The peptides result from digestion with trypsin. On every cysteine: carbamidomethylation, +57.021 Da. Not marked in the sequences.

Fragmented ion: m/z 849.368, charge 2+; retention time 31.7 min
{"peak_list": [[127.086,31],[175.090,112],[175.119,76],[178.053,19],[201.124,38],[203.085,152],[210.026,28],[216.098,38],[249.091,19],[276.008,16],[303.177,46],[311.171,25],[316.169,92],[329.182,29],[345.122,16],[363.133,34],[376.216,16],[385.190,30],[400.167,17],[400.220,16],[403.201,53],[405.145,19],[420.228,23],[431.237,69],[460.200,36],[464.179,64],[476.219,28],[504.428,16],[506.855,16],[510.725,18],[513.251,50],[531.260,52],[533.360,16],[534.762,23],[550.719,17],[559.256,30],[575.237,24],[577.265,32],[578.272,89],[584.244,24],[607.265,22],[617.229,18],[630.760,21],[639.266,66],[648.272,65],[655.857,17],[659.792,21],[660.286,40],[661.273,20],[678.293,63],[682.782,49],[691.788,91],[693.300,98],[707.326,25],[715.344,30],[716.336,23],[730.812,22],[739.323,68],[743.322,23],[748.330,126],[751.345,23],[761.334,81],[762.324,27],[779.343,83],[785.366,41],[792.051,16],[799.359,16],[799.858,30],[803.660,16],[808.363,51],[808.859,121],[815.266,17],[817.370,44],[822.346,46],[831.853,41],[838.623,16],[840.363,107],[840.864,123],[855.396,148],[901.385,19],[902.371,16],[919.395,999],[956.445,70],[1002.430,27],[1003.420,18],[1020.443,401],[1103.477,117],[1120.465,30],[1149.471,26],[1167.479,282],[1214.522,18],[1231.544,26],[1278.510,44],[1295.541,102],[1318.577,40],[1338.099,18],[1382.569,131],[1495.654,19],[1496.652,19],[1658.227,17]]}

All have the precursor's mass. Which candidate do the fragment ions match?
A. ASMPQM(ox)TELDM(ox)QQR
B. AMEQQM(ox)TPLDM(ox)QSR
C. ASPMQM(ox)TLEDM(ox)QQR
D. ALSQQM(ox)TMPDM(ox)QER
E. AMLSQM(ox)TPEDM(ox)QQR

E fits best. Matching the b and y ions to the spectrum gives 6 for A, 4 for B, 7 for C, 2 for D and 25 for E.

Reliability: firm
Marked peaks:
a(2): 175.090
y(1): 175.119
LS internal: 201.124
b(2): 203.085
SQ internal: 216.098
M(ox)T internal: 249.091
y(2): 303.177
LSQ-H2O internal: 311.171
b(3): 316.169
LSQ internal: 329.182
SQM(ox)-H2O internal: 345.122
SQM(ox) internal: 363.133
b(4)-H2O: 385.190
b(4): 403.201
y(3): 431.237
y(7)++: 460.200
SQM(ox)T internal: 464.179
LSQM(ox) internal: 476.219
y(8)++: 510.725
b(5)-H2O: 513.251
b(5): 531.260
y(9)-H2O++: 575.237
y(4): 578.272
y(9)++: 584.244
y(10)-H2O++: 639.266
y(10)++: 648.272
y(11)-CH4SO++: 659.792
b(6)-H2O: 660.286
b(6)-NH3: 661.273
b(6): 678.293
y(11)-H2O++: 682.782
y(11)++: 691.788
y(5): 693.300
b(7)-CH4SO: 715.344
y(12)-CH4SO++: 716.336
y(12)-H2O++: 739.323
y(12)++: 748.330
a(7): 751.345
b(7)-H2O: 761.334
b(7)-NH3: 762.324
b(7): 779.343
precursor-CH4SO++: 817.370
y(6): 822.346
precursor-H2O++: 840.363
precursor-NH3++: 840.864
y(7)-CH4SO: 855.396
y(7)-H2O: 901.385
y(7)-NH3: 902.371
y(7): 919.395
y(8)-CH4SO: 956.445
y(8)-H2O: 1002.430
y(8)-NH3: 1003.420
y(8): 1020.443
y(9)-CH4SO: 1103.477
b(10): 1120.465
y(9)-H2O: 1149.471
y(9): 1167.479
y(10)-CH4SO: 1231.544
y(10)-NH3: 1278.510
y(10): 1295.541
y(11)-CH4SO: 1318.577
y(11): 1382.569
y(12): 1495.654
y(12) isotope: 1496.652